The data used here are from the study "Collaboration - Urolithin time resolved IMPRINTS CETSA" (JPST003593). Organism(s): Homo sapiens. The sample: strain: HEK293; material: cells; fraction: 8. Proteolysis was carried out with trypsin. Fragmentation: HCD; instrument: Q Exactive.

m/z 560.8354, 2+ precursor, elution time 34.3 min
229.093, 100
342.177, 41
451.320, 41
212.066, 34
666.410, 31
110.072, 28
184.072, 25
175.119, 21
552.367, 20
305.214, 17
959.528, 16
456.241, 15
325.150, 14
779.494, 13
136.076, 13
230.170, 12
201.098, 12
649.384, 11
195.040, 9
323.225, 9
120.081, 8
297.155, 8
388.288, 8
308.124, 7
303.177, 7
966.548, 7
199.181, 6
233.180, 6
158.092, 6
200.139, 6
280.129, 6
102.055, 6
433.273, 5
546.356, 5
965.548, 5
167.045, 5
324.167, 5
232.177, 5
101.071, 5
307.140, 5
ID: [TMTpro]-QLGLTER
Probability correct: 0.20
Alternatives: [TMTpro]-QILASER (0.20); [TMTpro]-QLLASER (0.20)
Precursor neutral mass: 1119.656 Da
Assigned peaks, assuming the first:
229.093, 100 = n/a
342.177, 41 = n/a
451.320, 41 = n/a
212.066, 34 = n/a
666.410, 31 = n/a
110.072, 28 = n/a
184.072, 25 = n/a
175.119, 21 = y1
552.367, 20 = n/a
305.214, 17 = tag ion
959.528, 16 = n/a
456.241, 15 = n/a
325.150, 14 = n/a
779.494, 13 = n/a
136.076, 13 = n/a
230.170, 12 = n/a
201.098, 12 = n/a
649.384, 11 = n/a
195.040, 9 = n/a
323.225, 9 = n/a
120.081, 8 = n/a
297.155, 8 = n/a
388.288, 8 = n/a
308.124, 7 = n/a
303.177, 7 = n/a
966.548, 7 = n/a
199.181, 6 = n/a
233.180, 6 = n/a
158.092, 6 = y1-NH3
200.139, 6 = n/a
280.129, 6 = n/a
102.055, 6 = immonium E
433.273, 5 = b1
546.356, 5 = b2
965.548, 5 = n/a
167.045, 5 = n/a
324.167, 5 = n/a
232.177, 5 = n/a
101.071, 5 = immonium Q
307.140, 5 = n/a